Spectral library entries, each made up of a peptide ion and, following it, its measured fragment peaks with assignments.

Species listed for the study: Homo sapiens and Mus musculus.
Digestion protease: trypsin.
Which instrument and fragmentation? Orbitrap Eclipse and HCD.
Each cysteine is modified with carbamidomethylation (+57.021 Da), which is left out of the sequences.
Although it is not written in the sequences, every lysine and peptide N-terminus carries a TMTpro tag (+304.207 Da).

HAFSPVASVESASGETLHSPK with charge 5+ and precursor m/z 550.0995
120.081; 0.06 = immonium F
159.077; 0.06 = int(AS)
159.113; 0.08
169.134; 0.22 = int(PV-28)
181.479; 0.08
197.129; 0.13 = int(PV)
199.072; 0.06
207.643; 0.06
221.641; 0.13 = b1^2+
225.098; 0.12 = int(HS)
251.151; 0.05 = int(LH)
257.159; 0.11 = b2^2+
268.166; 0.08 = int(PVA)
270.109; 0.05 = int(ESA-18)
272.828; 0.06
274.104; 0.05 = int(SGE)
284.161; 0.05 = int(SPV)
288.119; 0.05 = int(ESA)
305.215; 0.08 = intact tag
316.696; 0.09
323.226; 0.06
330.694; 0.12 = b3^2+
337.188; 0.18
355.198; 0.06 = int(SPVA)
357.141; 0.07
360.212; 0.06
364.703; 0.06
365.204; 0.93 = b4-18^2+
374.210; 0.56 = b4^2+
377.731; 0.12 = y4-18^2+
386.736; 0.12 = y4^2+
388.289; 0.05
413.731; 0.21 = b5-18^2+
414.279; 0.06 = a1
422.736; 0.25 = b5^2+
424.220; 0.05
442.274; 0.30 = b1
451.321; 0.30 = y1
458.273; 0.33
472.270; 0.50 = b6^2+
507.789; 0.35 = b7^2+
513.311; 0.29 = b2
542.300; 0.75 = b8-18^2+
548.374; 1.00 = y2
577.831; 0.05 = y8-18^2+
586.835; 0.10 = y8^2+
591.834; 0.06 = b9-18^2+
597.300; 0.06
621.345; 0.06 = y9-18^2+
625.295; 0.10
630.350; 0.17 = y9^2+
632.385; 0.05 = a3
635.406; 0.52 = y3
660.380; 0.32 = b3
665.868; 0.07 = y10^2+
709.385; 0.11 = y11^2+
712.327; 0.07
719.417; 0.06 = a4
729.401; 0.32 = b4-18
747.412; 0.62 = b4
754.454; 0.06 = y4-18
772.464; 0.20 = y4
783.364; 0.05
943.533; 0.05 = b6
Assignment confidence: very high, 99%

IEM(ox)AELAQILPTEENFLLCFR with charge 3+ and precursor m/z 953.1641
120.081; 0.06 = immonium F
171.113; 0.06 = int(PT-28)
175.119; 0.13 = y1
181.097; 0.07 = int(PT-18)
181.479; 0.22
185.128; 0.07 = int(LA)
197.128; 0.05
199.107; 0.07 = int(PT)
200.103; 0.11 = int(AQ)
201.087; 0.15 = int(AE)
214.155; 0.07
277.085; 0.14 = int(EM(ox))
280.111; 0.05
305.215; 0.07 = intact tag
310.140; 0.08 = int(PTE-18)
313.187; 0.05 = int(LAQ)
314.171; 0.05 = int(AEL)
322.187; 0.08 = y2
328.150; 0.06 = int(PTE)
347.692; 0.48
375.203; 0.06 = int(NFL)
383.210; 0.24
390.304; 0.11 = a1
415.733; 0.13
418.299; 0.49 = b1
447.732; 0.34
457.193; 0.11 = int(PTEE)
465.191; 0.06 = y3-17
472.274; 0.05
482.218; 0.12 = y3
504.274; 0.08
547.341; 0.40 = b2
554.210; 0.06
571.236; 0.07 = int(PTEEN)
595.302; 0.12 = y4
630.378; 0.11 = b3-64
694.377; 0.52 = b3
701.415; 0.10 = b4-64
708.386; 0.09 = y5
718.304; 0.08 = int(PTEENF)
765.413; 0.39 = b4
802.463; 0.06
830.458; 0.26 = b5-64
855.454; 0.07 = y6
866.460; 0.06 = a5
894.456; 1.00 = b5
943.542; 0.14 = b6-64
969.498; 0.13 = y7
1007.539; 0.18 = b6
1014.579; 0.10 = b7-64
1078.577; 0.18 = b7
1098.539; 0.13 = y8
1142.638; 0.07 = b8-64
1206.635; 0.08 = b8
1227.582; 0.07 = y9
1328.630; 0.08 = y10
1329.632; 0.09 = y10 isotope
1381.657; 0.05
1408.667; 0.09 = y11-17
1425.683; 0.56 = y11
1426.685; 0.75 = y11 isotope
1538.764; 0.10 = y12
1539.769; 0.15 = y12 isotope
1652.852; 0.05
Assignment confidence: very high, 99%

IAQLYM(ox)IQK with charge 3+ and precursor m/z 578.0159
120.080; 0.11
136.075; 0.61 = immonium Y
159.091; 0.08
169.133; 0.05
175.119; 0.10
181.474; 0.24
181.481; 0.13
199.180; 0.08
217.082; 0.04
230.081; 0.12
230.170; 0.15
232.177; 0.04
233.131; 0.08
233.180; 0.06
245.076; 0.05
245.171; 0.06
265.118; 0.04
281.679; 0.04 = y2-17^2+
290.146; 0.04
305.214; 0.25 = intact tag
309.200; 0.09
311.106; 0.03 = int(YM(ox))
388.288; 0.09
390.303; 0.10 = a1
392.246; 0.03
394.254; 0.04
404.283; 0.05
418.298; 0.32 = b1
433.273; 0.04
434.256; 0.06
451.320; 0.86 = y1
461.304; 0.08
469.767; 0.07
470.268; 0.09
489.335; 0.34 = b2
506.289; 0.19
506.362; 0.09
539.315; 0.07
552.368; 0.13
561.367; 0.05 = y2-18
562.352; 0.18 = y2-17
564.403; 0.03
589.400; 0.08 = a3
608.373; 0.04
617.394; 1.00 = b3
619.375; 0.04
651.398; 0.04
652.399; 0.08
692.462; 0.18 = y3
702.484; 0.08 = a4
707.367; 0.04
730.478; 0.61 = b4
750.433; 0.03
751.467; 0.06
775.427; 0.04
775.500; 0.06 = y4-64
825.443; 0.06
826.445; 0.09
841.390; 0.13
842.392; 0.15
893.540; 0.14 = b5
1018.530; 0.04
1019.534; 0.13
1020.536; 0.15
Assignment confidence: very high, 99%

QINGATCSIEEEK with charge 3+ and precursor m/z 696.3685
120.081; 0.06
149.593; 0.08
149.598; 0.06
149.602; 0.13
149.607; 0.22
149.613; 0.16
149.617; 0.07
149.622; 0.08
172.071; 0.07 = int(NG)
173.128; 0.15 = int(SI-28)
181.477; 0.35
201.123; 0.06 = int(SI)
230.170; 0.09
233.180; 0.14
240.098; 0.14
241.082; 0.15 = int(EE-18)
243.134; 0.08 = int(IE)
248.070; 0.06 = int(CS)
259.092; 0.07 = int(EE)
305.214; 0.23 = intact tag
330.704; 0.18
343.143; 0.08
350.701; 0.06
358.713; 0.06
359.214; 1.00
372.222; 0.08
385.728; 0.12
388.288; 0.10
394.733; 0.20
405.279; 0.12 = a1
427.738; 0.08
433.273; 0.73 = b1
436.251; 0.13
436.744; 0.14
445.257; 0.21
450.317; 0.07
451.320; 0.81 = y1
470.762; 0.12
505.273; 0.12
518.362; 0.09 = a2
529.331; 0.08 = b2-17
546.357; 0.49 = b2
562.352; 0.15 = y2-18
563.384; 0.08
580.363; 0.54 = y2
660.400; 0.46 = b3
691.394; 0.13 = y3-18
700.394; 0.06 = b4-17
709.404; 0.42 = y3
717.421; 0.75 = b4
760.463; 0.19 = a5
771.431; 0.13 = b5-17
788.458; 0.75 = b5
820.437; 0.26 = y4-18
838.447; 0.57 = y4
871.495; 0.16 = b6-18
889.505; 0.36 = b6
951.531; 0.10 = y5
1021.543; 0.07 = y6-17
1027.548; 0.06
1038.563; 0.06 = y6
1049.536; 0.10 = b7
1118.558; 0.36 = b8-18
1136.568; 0.15 = b8
Assignment confidence: very high, 99%